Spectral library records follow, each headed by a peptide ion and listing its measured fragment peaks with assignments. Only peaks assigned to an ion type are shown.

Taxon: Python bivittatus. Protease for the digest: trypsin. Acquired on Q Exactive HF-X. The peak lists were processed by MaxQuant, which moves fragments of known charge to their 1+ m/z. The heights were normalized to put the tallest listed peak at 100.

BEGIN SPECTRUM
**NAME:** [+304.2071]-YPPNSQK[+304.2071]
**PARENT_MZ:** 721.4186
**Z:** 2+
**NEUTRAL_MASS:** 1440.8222
212.103/1.8 <int(PN)>
305.214/14.3 <tag ion>
309.156/2.0 <int(PPN)>
396.188/1.7 <int(PPNS)>
440.283/23.4 <a1>
451.320/10.1 <y1>
468.278/47.0 <b1>
524.247/3.4 <int(PPNSQ)>
565.331/1.4 <b2>
579.378/3.5 <y2>
666.411/6.9 <y3>
763.426/1.2 <y4-NH3>
776.424/1.1 <b4>
780.454/5.8 <y4>
860.483/1.1 <y5-NH3>
877.506/17.4 <y5>
956.550/1.8 <y6-H2O>
957.534/6.0 <y6-NH3>
974.559/100.0 <y6>
991.514/1.3 <b6>
1441.829/24.3 <prec>
END SPECTRUM
Confidence: very high, 99%

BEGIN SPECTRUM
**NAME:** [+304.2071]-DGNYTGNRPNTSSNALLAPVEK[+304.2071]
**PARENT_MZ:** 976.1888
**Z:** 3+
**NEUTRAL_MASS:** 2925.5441
169.133/2.8 <int(PV-CO)>
197.128/2.0 <int(PV)>
305.214/3.7 <tag ion>
326.171/1.3 <int(PVE)>
420.242/9.7 <b1>
451.320/12.8 <y1>
562.352/1.2 <y2-H2O>
580.363/12.3 <y2>
591.306/1.4 <b3>
679.431/3.6 <y3>
754.369/2.4 <b4>
776.484/53.4 <y4>
847.521/19.4 <y5>
855.416/1.5 <b5>
960.606/6.7 <y6>
1073.690/2.0 <y7>
1165.555/2.5 <b8-NH3>
1182.581/4.3 <b8>
1668.786/1.4 <b13>
1782.833/8.6 <b14>
1825.875/5.4 <a15>
1836.846/2.6 <b15-NH3>
1853.870/23.3 <b15>
1948.933/2.5 <b16-H2O>
1966.954/35.5 <b16>
2052.045/1.7 <a17>
2063.014/2.8 <b17-NH3>
2080.038/36.4 <b17>
2123.085/4.5 <a18>
2134.052/4.5 <b18-NH3>
2151.075/40.5 <b18>
2347.193/3.0 <b20>
2476.238/3.0 <b21>
2507.317/8.6 <y21>
2926.550/100.0 <prec>
END SPECTRUM
Confidence: very high, 99%